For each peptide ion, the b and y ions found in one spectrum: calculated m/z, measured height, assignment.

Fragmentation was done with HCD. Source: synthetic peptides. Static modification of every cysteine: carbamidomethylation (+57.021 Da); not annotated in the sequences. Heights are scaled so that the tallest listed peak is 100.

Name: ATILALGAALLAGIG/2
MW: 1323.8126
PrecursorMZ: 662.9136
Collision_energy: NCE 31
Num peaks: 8
173.092 82 b(2)
189.123 100 y(2)
286.176 50 b(3)
399.260 37 b(4)
470.297 55 b(5)
711.440 46 b(8)
782.477 75 b(9)
895.561 56 b(10)

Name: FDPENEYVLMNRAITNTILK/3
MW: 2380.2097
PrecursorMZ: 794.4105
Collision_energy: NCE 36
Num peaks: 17
147.113 82 y(1)
187.144 12 y(3) 2+
260.197 100 y(2)
263.103 28 b(2)
373.281 17 y(3)
474.329 13 y(4)
637.866 12 y(11) 2+
689.419 16 y(6)
694.408 15 y(12) 2+
743.942 30 y(13) 2+
825.474 41 y(14) 2+
889.995 22 y(15) 2+
947.017 51 y(16) 2+
1011.538 42 y(17) 2+
1060.064 18 y(18) 2+
1143.684 13 y(10)
1274.725 14 y(11)

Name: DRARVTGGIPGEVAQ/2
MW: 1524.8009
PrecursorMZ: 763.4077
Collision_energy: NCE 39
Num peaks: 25
147.076 40 y(1)
218.114 30 y(2)
272.135 5 b(2)
317.182 3 y(3)
343.172 2 b(3)
378.709 1 b(7) 2+
407.220 10 b(8) 2+
446.225 1 y(4)
463.762 8 b(9) 2+
499.274 3 b(4)
512.288 5 b(10) 2+
540.799 13 b(11) 2+
600.299 18 y(6)
605.320 100 b(12) 2+
654.855 16 b(13) 2+
690.373 11 b(14) 2+
699.390 17 b(6)
705.894 17 y(14) 2+
713.383 1 y(7)
756.411 1 b(7)
813.433 5 b(8)
926.517 5 b(9)
1080.591 2 b(11)
1209.633 3 b(12)
1254.680 2 y(13)

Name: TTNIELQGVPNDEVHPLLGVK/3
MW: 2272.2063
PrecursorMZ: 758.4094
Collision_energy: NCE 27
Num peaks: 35
147.113 4 y(1)
203.103 9 b(2)
246.181 1 y(2)
303.203 4 y(3)
317.146 19 b(3)
382.245 1 y(7) 2+
416.287 2 y(4)
430.230 13 b(4)
431.779 1 y(8) 2+
496.300 1 y(9) 2+
529.371 1 y(5)
553.814 1 y(10) 2+
559.272 10 b(5)
610.835 2 y(11) 2+
626.424 16 y(6)
659.362 100 y(12) 2+
672.356 6 b(6)
708.896 8 y(13) 2+
737.407 20 y(14) 2+
763.482 9 y(7)
800.415 3 b(7)
801.436 11 y(15) 2+
857.436 3 b(8)
857.978 16 y(16) 2+
862.551 3 y(8)
922.499 14 y(17) 2+
956.505 3 b(9)
979.041 4 y(18) 2+
991.594 2 y(9)
1014.523 1 b(19) 2+
1036.063 4 y(19) 2+
1106.620 2 y(10)
1220.663 2 y(11)
1317.716 41 y(12)
1473.806 3 y(14)

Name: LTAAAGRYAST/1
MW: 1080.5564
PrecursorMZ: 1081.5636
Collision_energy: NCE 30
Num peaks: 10
357.213 27 b(4)
428.250 20 b(5)
641.373 100 b(7)
654.321 9 y(6)
725.358 11 y(7)
796.395 15 y(8)
804.436 13 b(8)
867.432 10 y(9)
875.473 22 b(9)
962.505 46 b(10)

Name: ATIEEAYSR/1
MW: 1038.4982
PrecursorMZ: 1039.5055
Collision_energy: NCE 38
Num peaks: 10
173.092 38 b(2)
175.119 98 y(1)
262.151 27 y(2)
286.176 12 b(3)
415.219 42 b(4)
425.214 17 y(3)
496.251 100 y(4)
544.261 23 b(5)
615.298 14 b(6)
625.294 70 y(5)

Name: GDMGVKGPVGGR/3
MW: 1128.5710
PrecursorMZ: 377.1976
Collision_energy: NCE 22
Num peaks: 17
173.056 15 b(2)
175.119 4 y(1)
232.140 1 y(2)
243.145 4 y(5) 2+
289.162 28 y(3)
304.096 1 b(3)
335.703 30 y(7) 2+
361.118 1 b(4)
371.681 3 b(8) 2+
385.238 10 y(8) 2+
388.230 8 y(4)
413.748 100 y(9) 2+
479.269 84 y(10) 2+
485.283 8 y(5)
542.305 29 y(6)
645.302 6 b(7)
670.399 5 y(7)

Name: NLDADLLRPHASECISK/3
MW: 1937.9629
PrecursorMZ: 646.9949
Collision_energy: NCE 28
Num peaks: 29
147.113 2 y(1)
228.134 17 b(2)
234.145 3 y(2)
343.161 5 b(3)
347.229 1 y(3)
414.198 1 b(4)
456.251 1 b(8) 2+
507.260 1 y(4)
514.745 2 y(9) 2+
529.225 1 b(5)
573.307 1 b(10) 2+
592.796 5 y(10) 2+
636.302 2 y(5)
642.309 1 b(6)
649.338 8 y(11) 2+
705.880 12 y(12) 2+
716.863 1 b(13) 2+
723.334 2 y(6)
755.393 1 b(7)
763.393 15 y(13) 2+
794.371 2 y(7)
796.878 1 b(14) 2+
798.912 28 y(14) 2+
853.420 1 b(15) 2+
856.425 100 y(15) 2+
896.936 1 b(16) 2+
911.495 1 b(8)
912.967 5 y(16) 2+
1028.483 3 y(9)

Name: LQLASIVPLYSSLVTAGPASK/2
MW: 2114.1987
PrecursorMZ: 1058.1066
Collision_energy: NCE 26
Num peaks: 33
147.113 1 y(1)
234.145 1 y(2)
242.150 17 b(2)
355.234 11 b(3)
402.235 2 y(4)
426.271 8 b(4)
459.256 7 y(5)
513.303 7 b(5)
530.293 4 y(6)
626.387 12 b(6)
631.341 9 y(7)
695.882 3 y(14) 2+
725.456 12 b(7)
730.409 3 y(8)
745.417 1 y(15) 2+
822.508 1 b(8)
843.493 2 y(9)
930.525 2 y(10)
935.592 1 b(9)
937.535 1 y(19) 2+
1017.557 6 y(11)
1098.656 1 b(10)
1180.621 4 y(12)
1185.688 1 b(11)
1293.705 2 y(13)
1385.804 1 b(13)
1390.758 100 y(14)
1484.872 1 b(14)
1489.826 25 y(15)
1602.910 4 y(16)
1689.942 6 y(17)
1760.979 3 y(18)
1874.063 1 y(19)

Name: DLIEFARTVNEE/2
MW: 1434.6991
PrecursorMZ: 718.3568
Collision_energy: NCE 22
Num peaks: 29
148.060 17 y(1)
229.118 100 b(2)
277.103 27 y(2)
342.202 73 b(3)
391.146 67 y(3)
423.229 1 b(7) 2+
471.245 43 b(4)
473.753 1 b(8) 2+
483.238 2 y(8) 2+
490.214 7 y(4)
523.287 3 b(9) 2+
547.759 4 y(9) 2+
580.309 10 b(10) 2+
591.262 12 y(5)
604.301 41 y(10) 2+
618.313 15 b(5)
644.830 32 b(11) 2+
660.843 1 y(11) 2+
689.350 12 b(6)
747.363 26 y(6)
818.400 44 y(7)
845.452 17 b(7)
946.499 10 b(8)
965.469 52 y(8)
1045.568 52 b(9)
1094.511 68 y(9)
1159.611 26 b(10)
1207.595 12 y(10)
1288.653 7 b(11)